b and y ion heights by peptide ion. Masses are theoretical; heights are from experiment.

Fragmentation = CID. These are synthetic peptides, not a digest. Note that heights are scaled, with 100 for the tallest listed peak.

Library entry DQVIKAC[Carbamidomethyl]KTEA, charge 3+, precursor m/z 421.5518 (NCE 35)
- 219.098 | 1 y2
- 244.093 | 26 b2
- 304.639 | 1 y5^2
- 320.145 | 1 y3
- 328.192 | 1 b6^2
- 340.158 | 2 y6^2
- 343.161 | 6 b3
- 404.205 | 10 y7^2
- 408.208 | 1 b7^2
- 448.240 | 1 y4
- 456.245 | 1 b4
- 460.747 | 43 y8^2
- 472.255 | 1 b8^2
- 510.281 | 100 y9^2
- 522.779 | 1 b9^2
- 574.311 | 1 y10^2
- 584.340 | 1 b5
- 587.300 | 3 b10^2
- 608.271 | 1 y5
- 655.377 | 1 b6
- 679.308 | 2 y6
- 807.403 | 1 y7

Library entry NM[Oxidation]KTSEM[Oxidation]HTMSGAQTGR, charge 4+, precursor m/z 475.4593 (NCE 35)
- 167.098 | 2 y3^2
- 175.119 | 3 y1
- 231.127 | 13 y4^2
- 232.140 | 18 y2
- 246.118 | 1 b4^2
- 262.086 | 4 b2
- 266.646 | 1 y5^2
- 295.156 | 3 y6^2
- 331.137 | 1 b8^3
- 333.188 | 65 y3
- 338.672 | 4 y7^2
- 349.166 | 1 y10^3
- 354.155 | 1 b6^2
- 364.820 | 4 b9^3
- 390.181 | 2 b3
- 398.178 | 3 y11^3
- 404.193 | 2 y8^2
- 408.500 | 11 b10^3
- 427.673 | 3 b7^2
- 437.511 | 3 b11^3
- 441.192 | 5 y12^3
- 456.518 | 40 b12^3
- 461.247 | 40 y4
- 470.203 | 3 y13^3
- 480.197 | 10 b13^3
- 491.228 | 1 b4
- 496.202 | 3 b8^2
- 523.246 | 81 y10^2
- 532.284 | 3 y5
- 546.584 | 10 y15^3
- 546.726 | 10 b9^2
- 556.566 | 16 b15^3
- 575.573 | 2 b16^3
- 578.260 | 1 b5
- 589.305 | 7 y6
- 595.596 | 3 y16^3
- 596.763 | 2 y11^2
- 612.246 | 14 b10^2
- 661.285 | 1 y12^2
- 676.337 | 14 y7
- 684.273 | 100 b12^2
- 707.303 | 2 b6
- 719.792 | 78 b13^2
- 755.325 | 1 y14^2
- 783.821 | 16 b14^2
- 807.378 | 1 y8
- 834.345 | 1 b15^2
- 854.338 | 1 b7
- 908.425 | 1 y9

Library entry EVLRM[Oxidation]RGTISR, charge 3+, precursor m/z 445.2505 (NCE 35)
- 175.119 | 30 y1
- 188.121 | 1 y3^2
- 229.118 | 13 b2
- 238.645 | 1 y4^2
- 249.655 | 2 b4^2
- 262.151 | 18 y2
- 267.156 | 2 y5^2
- 323.173 | 15 b5^2
- 342.202 | 64 b3
- 345.206 | 26 y6^2
- 375.235 | 62 y3
- 401.224 | 80 b6^2
- 429.734 | 22 b7^2
- 476.283 | 23 y4
- 480.258 | 27 b8^2
- 496.775 | 5 y8^2
- 498.303 | 15 b4
- 533.304 | 100 y5
- 536.800 | 23 b9^2
- 553.317 | 8 y9^2
- 580.316 | 67 b10^2
- 645.339 | 4 b5
- 992.542 | 1 y8

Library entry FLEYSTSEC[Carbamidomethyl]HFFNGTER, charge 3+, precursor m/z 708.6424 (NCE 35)
- 261.160 | 7 b2
- 304.162 | 1 y2
- 362.175 | 1 y6^2
- 390.202 | 5 b3
- 405.209 | 1 y3
- 462.231 | 1 y4
- 504.238 | 1 y8^2
- 553.266 | 3 b4
- 576.274 | 1 y5
- 584.254 | 3 y9^2
- 627.758 | 1 b10^2
- 640.298 | 2 b5
- 648.775 | 2 y10^2
- 692.291 | 7 y11^2
- 701.293 | 1 b11^2
- 723.342 | 2 y6
- 741.345 | 1 b6
- 742.815 | 11 y12^2
- 774.827 | 1 b12^2
- 786.331 | 26 y13^2
- 828.377 | 1 b7
- 831.848 | 1 b13^2
- 860.359 | 1 b14^2
- 867.862 | 47 y14^2
- 870.410 | 2 y7
- 910.883 | 1 b15^2
- 932.384 | 100 y15^2
- 957.420 | 1 b8
- 975.404 | 1 b16^2
- 988.926 | 5 y16^2
- 1007.469 | 1 y8
- 1117.451 | 1 b9
- 1167.500 | 1 y9
- 1254.510 | 1 b10
- 1296.543 | 1 y10
- 1383.575 | 1 y11
- 1401.578 | 1 b11

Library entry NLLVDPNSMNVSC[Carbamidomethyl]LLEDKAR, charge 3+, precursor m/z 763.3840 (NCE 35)
- 228.134 | 3 b2
- 245.143 | 1 y4^2
- 246.156 | 1 y2
- 309.664 | 1 y5^2
- 341.218 | 21 b3
- 366.206 | 1 y6^2
- 374.251 | 1 y3
- 440.287 | 5 b4
- 489.278 | 1 y4
- 546.279 | 1 y9^2
- 555.314 | 2 b5
- 595.814 | 1 y10^2
- 618.321 | 1 y5
- 652.366 | 1 b6
- 652.835 | 1 y11^2
- 718.355 | 1 y12^2
- 731.405 | 1 y6
- 818.893 | 1 y14^2
- 844.489 | 1 y7
- 867.419 | 34 y15^2
- 924.933 | 70 y16^2
- 974.467 | 100 y17^2
- 984.482 | 1 b9
- 1004.519 | 1 y8
- 1021.998 | 1 b18^2
- 1057.516 | 1 b19^2
- 1087.551 | 1 y19^2
- 1091.551 | 1 y9
- 1197.593 | 1 b11
- 1304.663 | 1 y11

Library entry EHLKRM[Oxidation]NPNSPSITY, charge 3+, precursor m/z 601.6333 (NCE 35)
- 182.081 | 5 y1
- 267.109 | 1 b2
- 283.129 | 10 y2
- 380.193 | 1 b3
- 396.213 | 1 y3
- 406.216 | 1 b6^2
- 463.237 | 1 b7^2
- 568.785 | 1 b9^2
- 580.298 | 2 y5
- 612.301 | 1 b10^2
- 648.306 | 1 y11^2
- 660.828 | 1 b11^2
- 667.330 | 1 y6
- 704.344 | 3 b12^2
- 712.354 | 1 y12^2
- 760.886 | 55 b13^2
- 768.896 | 1 y13^2
- 781.373 | 1 y7
- 811.409 | 100 b14^2
- 811.424 | 100 b6
- 837.425 | 1 y14^2
- 878.425 | 1 y8
- 925.467 | 1 b7
- 1022.520 | 1 b8

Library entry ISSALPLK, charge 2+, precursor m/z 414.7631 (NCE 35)
- 147.113 | 1 y1
- 201.123 | 33 b2
- 235.670 | 1 y4^2
- 260.197 | 1 y2
- 271.189 | 1 y5^2
- 288.155 | 3 b3
- 314.705 | 2 y6^2
- 357.250 | 12 y3
- 358.221 | 3 y7^2
- 359.193 | 2 b4
- 470.334 | 8 y4
- 472.277 | 4 b5
- 541.371 | 7 y5
- 569.329 | 1 b6
- 628.403 | 100 y6
- 682.413 | 2 b7
- 715.435 | 35 y7

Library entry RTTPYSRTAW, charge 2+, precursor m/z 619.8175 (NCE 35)
- 205.097 | 12 y1
- 258.156 | 4 b2
- 276.134 | 8 y2
- 310.164 | 2 b5^2
- 359.204 | 12 b3
- 377.182 | 1 y3
- 392.193 | 1 y6^2
- 431.730 | 38 b7^2
- 440.719 | 17 y7^2
- 456.257 | 7 b4
- 482.254 | 25 b8^2
- 491.243 | 10 y8^2
- 517.773 | 100 b9^2
- 533.283 | 5 y4
- 619.320 | 1 b5
- 706.352 | 9 b6
- 783.378 | 4 y6
- 862.453 | 3 b7
- 880.431 | 36 y7
- 963.501 | 5 b8
- 981.479 | 18 y8
- 1034.538 | 1 b9
- 1082.526 | 38 y9

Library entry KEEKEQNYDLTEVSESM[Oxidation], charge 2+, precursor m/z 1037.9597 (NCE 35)
- 382.128 | 4 y3
- 387.187 | 5 b3
- 469.160 | 41 y4
- 515.282 | 13 b4
- 525.249 | 1 b8^2
- 568.228 | 28 y5
- 639.304 | 4 b10^2
- 644.325 | 10 b5
- 689.828 | 3 b11^2
- 697.271 | 16 y6
- 754.349 | 15 b12^2
- 772.384 | 26 b6
- 798.319 | 29 y7
- 803.883 | 35 b13^2
- 844.870 | 5 y14^2
- 847.399 | 25 b14^2
- 886.427 | 29 b7
- 909.391 | 2 y15^2
- 911.403 | 75 y8
- 911.921 | 75 b15^2
- 955.437 | 80 b16^2
- 973.912 | 6 y16^2
- 1026.430 | 6 y9
- 1049.490 | 33 b8
- 1164.517 | 83 b9
- 1189.493 | 10 y10
- 1277.601 | 66 b10
- 1303.536 | 8 y11
- 1378.649 | 48 b11
- 1431.594 | 6 y12
- 1507.691 | 52 b12
- 1560.637 | 4 y13
- 1606.760 | 100 b13
- 1688.732 | 7 y14
- 1693.792 | 13 b14
- 1817.775 | 4 y15
- 1822.834 | 9 b15
- 1909.866 | 1 b16
- 1946.817 | 1 y16

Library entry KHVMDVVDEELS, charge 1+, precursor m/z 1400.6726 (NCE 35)
- 477.219 | 1 y4
- 496.270 | 1 b4
- 592.246 | 1 y5
- 611.297 | 6 b5
- 691.314 | 1 y6
- 710.365 | 9 b6
- 790.383 | 1 y7
- 809.434 | 14 b7
- 905.410 | 1 y8
- 924.461 | 25 b8
- 1036.450 | 2 y9
- 1053.503 | 21 b9
- 1135.519 | 1 y10
- 1182.546 | 48 b10
- 1272.578 | 18 y11
- 1295.630 | 100 b11

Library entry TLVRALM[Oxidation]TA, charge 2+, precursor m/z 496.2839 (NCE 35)
- 191.103 | 31 y2
- 215.139 | 32 b2
- 235.658 | 1 b4^2
- 271.176 | 1 b5^2
- 314.207 | 8 b3
- 327.719 | 1 b6^2
- 338.138 | 27 y3
- 389.218 | 3 y7^2
- 401.236 | 23 b7^2
- 445.760 | 2 y8^2
- 451.760 | 100 b8^2
- 470.309 | 16 b4
- 522.259 | 7 y5
- 541.346 | 11 b5
- 654.430 | 54 b6
- 678.360 | 20 y6
- 777.429 | 64 y7
- 801.465 | 78 b7
- 890.513 | 1 y8
- 902.513 | 1 b8

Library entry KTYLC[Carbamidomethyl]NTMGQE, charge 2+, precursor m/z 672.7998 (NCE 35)
- 230.150 | 3 b2
- 276.119 | 5 y2
- 333.140 | 17 y3
- 393.213 | 8 b3
- 441.213 | 2 b7^2
- 464.181 | 15 y4
- 506.297 | 47 b4
- 535.244 | 7 b9^2
- 565.229 | 12 y5
- 599.273 | 81 b10^2
- 666.328 | 4 b5
- 679.272 | 6 y6
- 780.371 | 15 b6
- 839.302 | 36 y7
- 881.419 | 31 b7
- 952.386 | 16 y8
- 1012.459 | 100 b8
- 1069.480 | 26 b9
- 1115.450 | 7 y9
- 1197.539 | 20 b10
- 1216.497 | 1 y10

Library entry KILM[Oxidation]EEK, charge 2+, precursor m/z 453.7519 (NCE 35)
- 147.113 | 8 y1
- 242.186 | 10 b2
- 276.155 | 62 y2
- 316.178 | 1 b5^2
- 355.270 | 5 b3
- 405.198 | 6 y3
- 502.306 | 4 b4
- 552.233 | 14 y4
- 631.348 | 70 b5
- 665.317 | 94 y5
- 760.391 | 31 b6
- 778.401 | 100 y6

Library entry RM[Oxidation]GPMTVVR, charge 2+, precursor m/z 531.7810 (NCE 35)
- 175.119 | 75 y1
- 229.613 | 1 b4^2
- 274.187 | 7 y2
- 295.133 | 1 b5^2
- 303.176 | 3 y5^2
- 345.657 | 4 b6^2
- 351.702 | 5 y6^2
- 361.165 | 6 b3
- 373.256 | 10 y3
- 380.213 | 3 y7^2
- 395.191 | 14 b7^2
- 444.725 | 7 b8^2
- 453.730 | 11 y8^2
- 474.303 | 22 y4
- 589.258 | 10 b5
- 605.344 | 3 y5
- 690.306 | 23 b6
- 702.397 | 18 y6
- 759.418 | 46 y7
- 789.375 | 62 b7
- 888.443 | 100 b8
- 906.454 | 40 y8